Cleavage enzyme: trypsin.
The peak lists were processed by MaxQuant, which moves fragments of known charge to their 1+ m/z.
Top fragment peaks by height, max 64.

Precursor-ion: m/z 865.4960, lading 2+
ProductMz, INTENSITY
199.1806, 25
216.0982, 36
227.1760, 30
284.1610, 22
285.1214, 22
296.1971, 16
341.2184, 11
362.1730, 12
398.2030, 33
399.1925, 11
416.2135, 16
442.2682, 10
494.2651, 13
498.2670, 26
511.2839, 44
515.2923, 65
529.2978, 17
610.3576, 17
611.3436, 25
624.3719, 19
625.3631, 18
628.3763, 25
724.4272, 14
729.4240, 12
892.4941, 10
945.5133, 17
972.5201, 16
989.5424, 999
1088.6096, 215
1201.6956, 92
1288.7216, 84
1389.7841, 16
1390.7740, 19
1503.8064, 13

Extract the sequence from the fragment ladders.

Precursor neutral mass is 1728.977 Da (m/z 865.4960, charge state 2+).

Take water plus a proton (19.018) as the start and read the y series from the C-terminus:
y ion 515.2923: +496.2745 = unidentified residues
y ion 628.3763: +113.0840 = L/I
y ion 729.4240: +101.0477 = T
y ion 892.4941: +163.0701 = Y
y ion 989.5424: +97.0483 = P
y ion 1088.6096: +99.0672 = V
y ion 1201.6956: +113.0860 = L/I
y ion 1288.7216: +87.0260 = S
y ion 1389.7841: +101.0625 = T
From: last y ion; to: whole peptide (MH+); difference: 340.20 = unidentified residues

b series from the N-terminal end, starting value H+ (1.007):
b2 227.1760: +226.1687 = maybe L/I + L/I
b3 341.2184: +114.0424 = N
b4 442.2682: +101.0498 = T
b5 529.2978: +87.0296 = S

So far the sequence reads (226.1687 Da)NTSLVPYTL(496.2745 Da), with masses in place of the unread parts. Mass does not tell L from I, so L stands for either.

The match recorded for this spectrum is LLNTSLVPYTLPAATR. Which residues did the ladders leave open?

226.1687 Da is LL, whose residues add up to 226.168.
496.2745 Da is PAATR, whose residues add up to 496.276.
Total: 1728.977 Da calculated, 1728.977 Da from the precursor.

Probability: 0.99
Matched peaks:
a2	199.18
internal NT	216.10
b2	227.18
b3	341.22
internal PYT	362.17
internal LNTS	416.21
b4	442.27
y5-NH3	498.27
b5-H2O	511.28
y5	515.29
b5	529.30
y6-H2O	610.36
y6-NH3	611.34
b6-H2O	624.37
b6-NH3	625.36
y6	628.38
b7-NH3	724.43
y7	729.42
y8	892.49
y9-NH3	972.52
y9	989.54
y10	1088.61
y11	1201.70
y12	1288.72
y13	1389.78
y14	1503.81